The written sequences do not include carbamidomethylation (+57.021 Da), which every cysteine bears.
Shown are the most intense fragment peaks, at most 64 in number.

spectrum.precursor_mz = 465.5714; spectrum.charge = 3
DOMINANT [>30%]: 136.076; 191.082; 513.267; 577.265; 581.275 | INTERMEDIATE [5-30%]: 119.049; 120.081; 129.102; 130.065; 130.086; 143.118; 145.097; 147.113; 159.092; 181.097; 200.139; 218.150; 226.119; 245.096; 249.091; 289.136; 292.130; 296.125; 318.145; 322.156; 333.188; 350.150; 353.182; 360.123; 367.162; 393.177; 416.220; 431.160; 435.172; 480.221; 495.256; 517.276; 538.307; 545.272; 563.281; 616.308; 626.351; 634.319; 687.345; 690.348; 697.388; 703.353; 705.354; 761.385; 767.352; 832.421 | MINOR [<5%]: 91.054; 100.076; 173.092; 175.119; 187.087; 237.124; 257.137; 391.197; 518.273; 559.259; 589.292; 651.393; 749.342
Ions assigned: 147.113 [y1], 218.150 [y2], 577.265 [y5], 289.136 [y5 2+], 690.348 [y6], 761.385 [y7], 832.421 [y8], 173.092 [b2], 563.281 [b5], 634.319 [b6], 705.354 [b7], 129.102 [y1-H2O], 130.086 [y1-NH3], 200.139 [y2-H2O], 513.267 [y5-CH4SO], 559.259 [y5-H2O], 257.137 [y5-CH4SO 2+], 626.351 [y6-CH4SO], 697.388 [y7-CH4SO], 318.145 [b3-H2O], 545.272 [b5-H2O], 616.308 [b6-H2O], 687.345 [b7-H2O], 145.097 [a2], 245.096 [int(PM[Oxidation])], 292.130 [int(YQ)], 360.123 [int(PM[Oxidation]D)], 391.197 [int(YQV)], 393.177 [int(TYQ)], 431.160 [int(PM[Oxidation]DA)], 136.076 [Y immonium]
Top hit: ATYQVAALPM[Oxidation]DAK
Match probability: 99%
Also possible: none
Molecular formula: C61H99N15O20S; Theoretical neutral mass: 1393.6912 Da; Precursor error: +0.9 ppm; Intensity explained: 59%; Cleavages seen: 7 of 12; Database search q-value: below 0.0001; Protein's organism: Pisum sativum; Stretches of unproven order: A1-T2, Y3-V5, P9-D11

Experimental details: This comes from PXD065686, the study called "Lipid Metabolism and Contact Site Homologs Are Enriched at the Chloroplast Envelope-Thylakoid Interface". Organism: Lathyrus oleraceus. The sample: material: chloroplast membrane fraction; extract: sucrose gradient membrane fraction, in-gel tryptic digest. Peptides were produced with trypsin as the protease. Instrument for these spectra: Orbitrap Eclipse.